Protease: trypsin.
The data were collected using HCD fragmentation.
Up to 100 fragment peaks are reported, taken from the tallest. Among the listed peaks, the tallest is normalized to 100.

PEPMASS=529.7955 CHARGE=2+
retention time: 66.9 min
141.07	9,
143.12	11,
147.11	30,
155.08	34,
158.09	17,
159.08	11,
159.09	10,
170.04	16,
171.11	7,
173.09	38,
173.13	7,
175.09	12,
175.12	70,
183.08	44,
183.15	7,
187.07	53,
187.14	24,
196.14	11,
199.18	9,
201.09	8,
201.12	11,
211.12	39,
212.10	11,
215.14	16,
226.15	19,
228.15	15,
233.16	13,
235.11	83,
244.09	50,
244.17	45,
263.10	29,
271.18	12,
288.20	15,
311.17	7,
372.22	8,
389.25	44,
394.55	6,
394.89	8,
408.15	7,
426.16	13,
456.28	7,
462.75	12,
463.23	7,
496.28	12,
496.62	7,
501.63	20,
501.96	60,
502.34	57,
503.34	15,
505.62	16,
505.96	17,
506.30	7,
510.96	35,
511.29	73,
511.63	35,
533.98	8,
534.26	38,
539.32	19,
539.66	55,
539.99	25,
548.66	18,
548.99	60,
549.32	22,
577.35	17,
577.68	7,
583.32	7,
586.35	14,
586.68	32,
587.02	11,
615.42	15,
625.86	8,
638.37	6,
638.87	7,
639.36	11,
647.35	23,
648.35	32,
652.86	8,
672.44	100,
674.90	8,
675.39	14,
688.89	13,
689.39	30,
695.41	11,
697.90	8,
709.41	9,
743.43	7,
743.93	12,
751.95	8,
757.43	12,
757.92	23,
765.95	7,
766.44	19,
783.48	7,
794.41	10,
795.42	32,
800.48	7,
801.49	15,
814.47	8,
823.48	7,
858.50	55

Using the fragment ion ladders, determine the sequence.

For precursor m/z 529.7955 and charge 2+: neutral mass 1057.576 Da.

y ions: C-terminus first, starting mass water plus a proton (19.018):
y1 175.12: +156.10 = R
y2 288.20: +113.08 = L/I
y3 389.25: +101.05 = T
y5 615.42: +226.17 = a gap consistent with L/I + L/I
y6 672.44: +57.02 = G
y7 801.49: +129.05 = E
y8 858.50: +57.01 = G
Subtracting the last y ion from MH+: 200.08 = a gap consistent with A + E

Reading, N- to C-terminus: {200.08}GEG{226.17}TLR (unresolved stretches are given as masses). Each L may be isoleucine.

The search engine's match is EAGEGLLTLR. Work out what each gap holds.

EA accounts for the 200.08 gap (calc. 200.080).
LL accounts for the 226.17 gap (calc. 226.168).
Peptide mass: 1057.577 Da (calculated).

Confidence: 99%
Assigned peaks: 158.09 y1-NH3 | 173.09 a2 | 175.12 y1 | 183.08 b2-H2O | 201.09 b2 | 244.09 internal-GEG | 271.18 y2-NH3 | 288.20 y2 | 372.22 y3-NH3 | 389.25 y3 | 426.16 b5-H2O | 615.42 y5 | 672.44 y6 | 783.48 y7-H2O | 801.49 y7 | 858.50 y8